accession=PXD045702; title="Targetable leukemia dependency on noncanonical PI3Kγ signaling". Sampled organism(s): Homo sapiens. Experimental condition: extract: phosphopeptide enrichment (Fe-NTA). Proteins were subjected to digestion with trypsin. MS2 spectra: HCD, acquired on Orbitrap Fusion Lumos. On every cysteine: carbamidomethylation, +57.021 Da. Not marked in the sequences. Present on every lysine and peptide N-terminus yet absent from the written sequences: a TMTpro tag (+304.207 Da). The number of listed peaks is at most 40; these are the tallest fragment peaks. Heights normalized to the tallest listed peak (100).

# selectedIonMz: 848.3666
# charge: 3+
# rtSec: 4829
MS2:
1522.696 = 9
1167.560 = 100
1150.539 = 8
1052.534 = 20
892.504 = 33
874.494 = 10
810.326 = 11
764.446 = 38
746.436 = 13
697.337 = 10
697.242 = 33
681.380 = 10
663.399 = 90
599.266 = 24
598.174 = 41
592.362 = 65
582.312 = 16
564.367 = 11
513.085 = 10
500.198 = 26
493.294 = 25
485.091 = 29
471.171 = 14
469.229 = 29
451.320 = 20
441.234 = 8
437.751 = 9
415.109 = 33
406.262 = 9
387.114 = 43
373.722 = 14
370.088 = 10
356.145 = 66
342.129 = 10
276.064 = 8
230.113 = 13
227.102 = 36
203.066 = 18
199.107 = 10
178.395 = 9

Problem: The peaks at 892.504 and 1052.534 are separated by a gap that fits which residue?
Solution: The match is cysteine (C) with carbamidomethylation: gap 160.030, residue mass 160.031.

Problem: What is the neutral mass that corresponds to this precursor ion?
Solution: From (m/z − 1.00728) × 3 we get 2542.078 Da.

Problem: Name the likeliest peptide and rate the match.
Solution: TSVATQCDPEEIIVLS[Phospho]DS[Phospho]D
Probability correct: 0.99

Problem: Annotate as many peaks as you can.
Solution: {"int. PE-CO": 199.107, "y2-H3PO4": 203.066, "int. PE": 227.102, "int. TQ": 230.113, "int. CD": 276.064, "int. DPE": 342.129, "int. PEE": 356.145, "b1": 406.262, "int. PEEI": 469.229, "int. DPEE": 471.171, "y4-H3PO4": 485.091, "b2": 493.294, "a3": 564.367, "int. PEEII": 582.312, "b3": 592.362, "y5-H3PO4": 598.174, "b4": 663.399, "int. PEEIIV": 681.380, "y6-H3PO4": 697.242, "b5-H2O": 746.436, "b5": 764.446, "y7-H3PO4": 810.326, "b6-H2O": 874.494, "b6": 892.504, "b7": 1052.534, "b8-NH3": 1150.539, "b8": 1167.560, "b11": 1522.696}

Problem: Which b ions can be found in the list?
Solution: b1, b2, b3, b4, b5, b6, b7, b8 and b11.

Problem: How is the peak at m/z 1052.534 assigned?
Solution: Assignment for m/z 1052.534: b7, i.e. the first 7 residues (TSVATQC), charge 1+.